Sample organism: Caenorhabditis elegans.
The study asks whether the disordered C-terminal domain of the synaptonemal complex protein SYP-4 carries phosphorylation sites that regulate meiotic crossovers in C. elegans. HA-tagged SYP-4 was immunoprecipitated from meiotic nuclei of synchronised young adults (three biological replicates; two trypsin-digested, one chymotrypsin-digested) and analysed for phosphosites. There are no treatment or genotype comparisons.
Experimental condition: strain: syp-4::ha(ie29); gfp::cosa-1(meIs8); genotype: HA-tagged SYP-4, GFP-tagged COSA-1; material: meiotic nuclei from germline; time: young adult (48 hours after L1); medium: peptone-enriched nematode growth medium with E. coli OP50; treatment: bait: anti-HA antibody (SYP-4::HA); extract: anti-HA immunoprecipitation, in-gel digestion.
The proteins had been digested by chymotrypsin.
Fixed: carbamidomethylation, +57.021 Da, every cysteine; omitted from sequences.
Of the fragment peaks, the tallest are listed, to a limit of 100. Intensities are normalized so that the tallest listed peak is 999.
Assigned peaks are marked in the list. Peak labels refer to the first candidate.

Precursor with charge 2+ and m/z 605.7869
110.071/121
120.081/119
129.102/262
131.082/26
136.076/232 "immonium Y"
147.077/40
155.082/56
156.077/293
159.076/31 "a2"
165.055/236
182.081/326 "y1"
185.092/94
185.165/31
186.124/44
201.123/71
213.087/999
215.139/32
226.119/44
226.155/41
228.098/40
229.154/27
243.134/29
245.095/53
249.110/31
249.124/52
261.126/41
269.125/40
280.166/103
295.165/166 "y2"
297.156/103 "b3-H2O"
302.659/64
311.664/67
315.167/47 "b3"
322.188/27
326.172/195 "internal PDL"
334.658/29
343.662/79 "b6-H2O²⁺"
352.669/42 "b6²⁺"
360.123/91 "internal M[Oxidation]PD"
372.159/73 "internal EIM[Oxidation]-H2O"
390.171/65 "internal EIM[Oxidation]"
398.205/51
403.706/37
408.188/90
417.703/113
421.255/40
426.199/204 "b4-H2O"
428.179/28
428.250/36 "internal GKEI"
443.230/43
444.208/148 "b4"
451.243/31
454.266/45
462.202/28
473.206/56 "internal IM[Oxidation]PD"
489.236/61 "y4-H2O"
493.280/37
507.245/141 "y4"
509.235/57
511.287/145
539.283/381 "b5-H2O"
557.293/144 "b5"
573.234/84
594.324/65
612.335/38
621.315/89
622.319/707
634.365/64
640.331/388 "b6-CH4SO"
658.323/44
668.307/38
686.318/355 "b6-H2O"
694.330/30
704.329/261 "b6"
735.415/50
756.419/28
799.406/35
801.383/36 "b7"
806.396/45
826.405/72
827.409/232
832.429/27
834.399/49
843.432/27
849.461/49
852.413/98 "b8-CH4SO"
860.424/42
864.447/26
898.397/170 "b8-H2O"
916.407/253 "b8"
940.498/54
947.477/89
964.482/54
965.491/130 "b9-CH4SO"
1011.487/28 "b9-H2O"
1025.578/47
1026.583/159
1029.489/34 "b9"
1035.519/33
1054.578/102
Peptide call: EGKEIM[Oxidation]PDLY (0.99)
PTMs: oxidation on M6 | Theoretical neutral mass: 1209.5587 Da | Share of listed intensity explained: 41% | Bond coverage: 7 of 9 | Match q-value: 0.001 | Protein match: Small ribosomal subunit protein uS2 (rps-0, P46769) | Position in protein: 198-207 | Order taken from the database: E1-K3